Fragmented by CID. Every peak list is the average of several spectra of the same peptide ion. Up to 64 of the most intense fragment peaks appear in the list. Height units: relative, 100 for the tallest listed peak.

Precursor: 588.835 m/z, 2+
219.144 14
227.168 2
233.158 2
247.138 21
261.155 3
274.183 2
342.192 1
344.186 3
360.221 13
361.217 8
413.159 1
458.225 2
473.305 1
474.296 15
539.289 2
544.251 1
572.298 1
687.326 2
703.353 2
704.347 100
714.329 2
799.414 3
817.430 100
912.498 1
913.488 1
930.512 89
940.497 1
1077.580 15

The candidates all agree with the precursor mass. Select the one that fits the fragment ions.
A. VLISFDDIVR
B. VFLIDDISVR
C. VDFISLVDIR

B, peptide VFLIDDISVR.

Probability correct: 99%
Assigned peaks:
* 274.18 = y2 +VR
* 361.22 = y3 +S
* 474.30 = y4 +I
* 704.35 = y6 +DD
* 817.43 = y7 +I
* 930.51 = y8 +L
* 1077.58 = y9 +F
* 539.29 = y9^2+
* 247.14 = b2 +VF
* 360.22 = b3 +L
* 473.31 = b4 +I
* 703.35 = b6 +DD
* 344.19 = y3-NH3
* 572.30 = y5-NH3
* 687.33 = y6-NH3
* 799.41 = y7-H2O
* 912.50 = y8-H2O
* 913.49 = y8-NH3
* 219.14 = a2
* 227.17 = internal-LI
* 233.16 = internal-FL-CO
* 261.16 = internal-FL
* 342.19 = internal-LID